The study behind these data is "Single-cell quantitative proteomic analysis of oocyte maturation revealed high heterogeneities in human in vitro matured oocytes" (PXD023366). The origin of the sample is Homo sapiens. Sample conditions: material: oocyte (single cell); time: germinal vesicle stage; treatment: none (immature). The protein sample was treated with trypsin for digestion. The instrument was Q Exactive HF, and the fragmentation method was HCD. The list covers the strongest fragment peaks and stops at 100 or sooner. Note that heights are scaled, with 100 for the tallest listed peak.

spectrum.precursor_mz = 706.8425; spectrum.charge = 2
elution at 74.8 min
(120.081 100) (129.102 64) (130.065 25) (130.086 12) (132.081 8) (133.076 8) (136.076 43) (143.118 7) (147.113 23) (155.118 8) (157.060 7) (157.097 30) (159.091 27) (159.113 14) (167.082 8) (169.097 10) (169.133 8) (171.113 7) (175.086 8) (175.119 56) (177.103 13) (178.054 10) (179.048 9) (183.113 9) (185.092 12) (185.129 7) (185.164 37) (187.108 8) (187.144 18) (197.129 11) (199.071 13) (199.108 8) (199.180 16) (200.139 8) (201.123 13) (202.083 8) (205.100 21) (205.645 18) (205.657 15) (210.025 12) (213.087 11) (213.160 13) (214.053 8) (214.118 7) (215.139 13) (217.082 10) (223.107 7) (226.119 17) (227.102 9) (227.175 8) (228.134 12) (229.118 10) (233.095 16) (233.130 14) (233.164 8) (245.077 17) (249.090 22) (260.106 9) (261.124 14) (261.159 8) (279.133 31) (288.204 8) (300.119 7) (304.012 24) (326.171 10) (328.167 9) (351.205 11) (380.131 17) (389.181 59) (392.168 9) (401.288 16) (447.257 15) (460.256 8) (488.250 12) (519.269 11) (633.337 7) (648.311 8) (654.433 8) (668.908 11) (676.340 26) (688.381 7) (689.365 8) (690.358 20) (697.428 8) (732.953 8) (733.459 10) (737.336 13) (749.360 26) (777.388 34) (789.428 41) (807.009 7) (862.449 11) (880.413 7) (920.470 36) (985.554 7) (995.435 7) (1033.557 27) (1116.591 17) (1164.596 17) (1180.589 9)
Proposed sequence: TM[Oxidation]MLMLC[Carbamidomethyl]DLLR, low, 50% or TMM[Oxidation]LMLC[Carbamidomethyl]DLLR, low, 50%
Protein: NACHT, LRR and PYD domains-containing protein 7 (NLRP7, Q8WX94)
Measured neutral mass: 1411.670 Da
Annotated peaks (first sequence):
mz,ion
175.119,y1
185.092,b2-CH4SO
249.090,b2
288.204,y2
380.131,b3
401.288,y3
676.340,y5
737.336,b6
789.428,y6
920.470,y7
1033.557,y8
1164.596,y9